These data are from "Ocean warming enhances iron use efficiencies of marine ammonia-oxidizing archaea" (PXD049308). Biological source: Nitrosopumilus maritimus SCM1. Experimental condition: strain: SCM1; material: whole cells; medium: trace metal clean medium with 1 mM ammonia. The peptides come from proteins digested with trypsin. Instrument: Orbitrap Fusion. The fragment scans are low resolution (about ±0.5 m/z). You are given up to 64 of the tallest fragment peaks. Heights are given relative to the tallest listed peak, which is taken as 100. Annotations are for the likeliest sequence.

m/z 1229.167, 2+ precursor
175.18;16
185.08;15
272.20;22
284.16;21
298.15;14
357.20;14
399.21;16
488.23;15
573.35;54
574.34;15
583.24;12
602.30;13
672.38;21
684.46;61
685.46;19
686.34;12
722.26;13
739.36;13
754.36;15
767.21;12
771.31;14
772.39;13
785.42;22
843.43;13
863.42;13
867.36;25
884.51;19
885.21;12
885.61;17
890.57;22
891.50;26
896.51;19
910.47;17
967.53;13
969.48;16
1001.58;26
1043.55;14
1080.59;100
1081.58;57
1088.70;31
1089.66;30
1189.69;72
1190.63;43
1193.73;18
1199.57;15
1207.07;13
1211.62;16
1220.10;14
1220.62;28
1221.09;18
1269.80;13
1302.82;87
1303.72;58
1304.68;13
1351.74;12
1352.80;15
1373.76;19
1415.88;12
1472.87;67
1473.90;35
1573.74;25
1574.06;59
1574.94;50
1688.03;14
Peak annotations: y5 573.35, y6 +V 672.38, y7 +L 785.42, y9 +TD 1001.58, y10 +S 1088.70, y11 +T 1189.69, y12 +I 1302.82, y13 +I 1415.88, y14 +G 1472.87, y15 +T 1574.06, b2 +LA 185.08, b3 +V 284.16, b8 771.31, b9 +I 884.51, b6-NH3 583.24, b8-NH3 754.36, b9-NH3 867.36, b10-H2O 967.53, b14-H2O 1351.74, b14-NH3 1352.80, prec-H2O++ 1220.10, y5 M+1 574.34, y11 M+1 1190.63, y12 M+1 1303.72, y14 M+1 1473.90, y15 M+1 1574.94
Sequence: LAVSDNGNITGIITSTDLVNQLAK 0.99
Mods: none
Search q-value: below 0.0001
Protein match: Signal-transduction protein with CBS domains (Nmar_0568, A9A251)
Position in protein: 110-133